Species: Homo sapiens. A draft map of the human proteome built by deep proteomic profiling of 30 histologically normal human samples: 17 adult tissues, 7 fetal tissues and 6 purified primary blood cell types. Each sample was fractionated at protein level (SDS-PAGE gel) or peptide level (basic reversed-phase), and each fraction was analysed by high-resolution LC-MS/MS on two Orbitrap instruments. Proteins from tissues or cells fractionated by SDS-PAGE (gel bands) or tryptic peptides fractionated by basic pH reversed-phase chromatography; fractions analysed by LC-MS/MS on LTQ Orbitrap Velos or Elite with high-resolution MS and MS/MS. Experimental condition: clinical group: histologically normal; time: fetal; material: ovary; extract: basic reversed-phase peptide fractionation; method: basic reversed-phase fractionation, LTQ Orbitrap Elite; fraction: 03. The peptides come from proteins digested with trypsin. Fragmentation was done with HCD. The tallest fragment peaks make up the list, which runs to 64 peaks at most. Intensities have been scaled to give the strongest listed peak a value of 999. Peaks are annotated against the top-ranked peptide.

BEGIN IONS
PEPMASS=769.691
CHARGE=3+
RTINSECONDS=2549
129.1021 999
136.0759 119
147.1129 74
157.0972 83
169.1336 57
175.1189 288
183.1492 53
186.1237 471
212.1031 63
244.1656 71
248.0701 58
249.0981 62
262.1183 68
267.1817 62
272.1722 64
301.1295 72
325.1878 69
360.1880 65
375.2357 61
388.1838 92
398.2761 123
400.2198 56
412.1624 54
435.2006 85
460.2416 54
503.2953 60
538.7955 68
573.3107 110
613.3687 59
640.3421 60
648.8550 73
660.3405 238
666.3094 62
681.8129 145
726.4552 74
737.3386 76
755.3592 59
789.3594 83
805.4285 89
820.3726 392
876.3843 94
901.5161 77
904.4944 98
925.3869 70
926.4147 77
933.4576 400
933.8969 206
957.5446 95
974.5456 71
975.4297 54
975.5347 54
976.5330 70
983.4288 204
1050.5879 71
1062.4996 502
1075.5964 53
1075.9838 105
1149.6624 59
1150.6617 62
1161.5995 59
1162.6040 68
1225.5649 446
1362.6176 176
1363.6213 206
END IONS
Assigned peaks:
y1	175.12
y5	573.31
y6	660.34
y7	820.37
y8	933.46
y9	1062.50
y10	1225.56
y11	1362.62
y11++	681.81
y14++	876.38
y15++	933.90
y16++	983.43
y18++	1075.98
b1	157.10
y15-NH3++	925.39
b3-NH3	325.19
a1	129.10
a2	186.12
internal C[Carbamidomethyl]S	248.07
internal HY	301.13
internal GKVD	400.22
immonium Y	136.08
y11 13C	1363.62
First choice: [Carbamyl]-IGKVDC[Carbamidomethyl]TQHYELC[Carbamidomethyl]SGNQVR 99%
Modifications: carbamylation on the N-terminus, carbamidomethylation on C6 and carbamidomethylation on C13; Formula: C94H151N31O33S2; Monoisotopic mass: 2306.0532 Da; Share of listed intensity explained: 66%; Taxon: Homo sapiens; Neutral mass: 2306.051 Da; Stretches of unproven order: G2-K3, C6-Q8, G15-V18